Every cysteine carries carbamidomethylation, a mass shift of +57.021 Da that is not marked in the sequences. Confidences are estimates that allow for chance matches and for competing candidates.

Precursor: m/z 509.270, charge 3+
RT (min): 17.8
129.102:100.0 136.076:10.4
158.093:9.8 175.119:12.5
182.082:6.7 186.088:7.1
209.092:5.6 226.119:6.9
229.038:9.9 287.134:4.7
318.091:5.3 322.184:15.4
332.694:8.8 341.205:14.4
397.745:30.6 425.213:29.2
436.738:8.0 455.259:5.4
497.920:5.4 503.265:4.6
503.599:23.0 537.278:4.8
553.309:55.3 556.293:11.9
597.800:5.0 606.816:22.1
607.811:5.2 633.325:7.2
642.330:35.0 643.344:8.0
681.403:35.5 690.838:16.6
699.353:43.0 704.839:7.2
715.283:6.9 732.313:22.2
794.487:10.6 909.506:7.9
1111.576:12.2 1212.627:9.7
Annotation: 175.12 -> y1+; 425.21 -> y3+; 553.31 -> y4+; 681.40 -> y5+; 341.21 -> y5++; 794.49 -> y6+; 397.75 -> y6++; 909.51 -> y7+; 455.26 -> y7++; 1111.58 -> y9+; 556.29 -> y9++; 1212.63 -> y10+; 606.82 -> y10++; 642.33 -> y11++; 699.35 -> y12++; 732.31 -> b7+; 158.09 -> y1-NH3+; 332.69 -> y5-NH3++; 597.80 -> y10-H2O++; 633.33 -> y11-H2O++; 690.84 -> y12-NH3++; 226.12 -> b2-NH3+; 715.28 -> b7-NH3+; 503.27 -> parent-H2O+++; 503.60 -> parent-NH3+++; 186.09 -> internal-NA; 287.13 -> internal-NAT; 318.09 -> internal-SDD; 136.08 -> imm Y
Potential peptides:
#1 KNATSDDIKKSYR (high, 99%)
Mods: none
Molecular formula: C64H108N20O23
Share of listed intensity explained: 73%
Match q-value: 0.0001
Organism: Homo sapiens
Neutral mass: 1524.788 Da
Residues whose order the peaks leave open: S5-D6, S11-Y12

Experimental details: Sample: Homo sapiens. Sample conditions: material: frontal cortex; clinical group: Alzheimer's disease. Digestion was done with Lys-N. Measured on Orbitrap Eclipse (HCD).